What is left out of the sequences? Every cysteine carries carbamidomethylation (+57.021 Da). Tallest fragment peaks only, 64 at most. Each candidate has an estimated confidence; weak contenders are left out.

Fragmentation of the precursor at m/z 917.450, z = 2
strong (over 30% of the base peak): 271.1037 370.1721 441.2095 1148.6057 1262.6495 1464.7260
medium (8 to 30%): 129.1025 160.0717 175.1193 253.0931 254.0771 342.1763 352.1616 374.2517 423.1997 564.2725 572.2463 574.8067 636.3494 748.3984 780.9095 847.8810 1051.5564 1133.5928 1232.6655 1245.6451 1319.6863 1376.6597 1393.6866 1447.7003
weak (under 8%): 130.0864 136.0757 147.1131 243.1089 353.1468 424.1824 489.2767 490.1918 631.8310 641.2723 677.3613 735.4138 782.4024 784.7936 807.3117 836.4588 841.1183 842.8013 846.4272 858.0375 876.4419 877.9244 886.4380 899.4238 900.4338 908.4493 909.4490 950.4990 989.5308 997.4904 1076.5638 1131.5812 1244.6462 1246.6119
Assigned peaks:
175.12 → y1
243.11 → a2
253.09 → b2-H2O
254.08 → b2-NH3
271.10 → b2
342.18 → a3
352.16 → b3-H2O
353.15 → b3-NH3
370.17 → b3
374.25 → y3
423.20 → b4-H2O
424.18 → b4-NH3
441.21 → b4
489.28 → y4
572.25 → b5
574.81 → y10(2+)
631.83 → y11(2+)
636.35 → y5
735.41 → y6
782.40 → y14(2+)
836.46 → y7
846.43 → y15(2+)
908.45 → parent-H2O(2+)
950.50 → y8
1051.56 → y9
1131.58 → y10-NH3
1148.61 → y10
1244.65 → y11-H2O
1262.65 → y11
1376.66 → y12-NH3
1393.69 → y12
1447.70 → y13-NH3
1464.73 → y13
Candidate: (fo)-NQVAMNPTNTVFDAKR (likely)
Observed mass: 1832.885 Da

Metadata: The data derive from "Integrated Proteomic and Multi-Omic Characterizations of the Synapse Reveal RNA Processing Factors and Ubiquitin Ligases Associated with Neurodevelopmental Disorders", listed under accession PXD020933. Organisms in this study: Homo sapiens and Mus musculus. The sample: strain: hiPSC-derived induced neurons; material: induced neurons; time: 3 weeks; extract: postsynaptic density fraction. Proteins were subjected to digestion with trypsin. Which instrument and fragmentation? Q Exactive and HCD.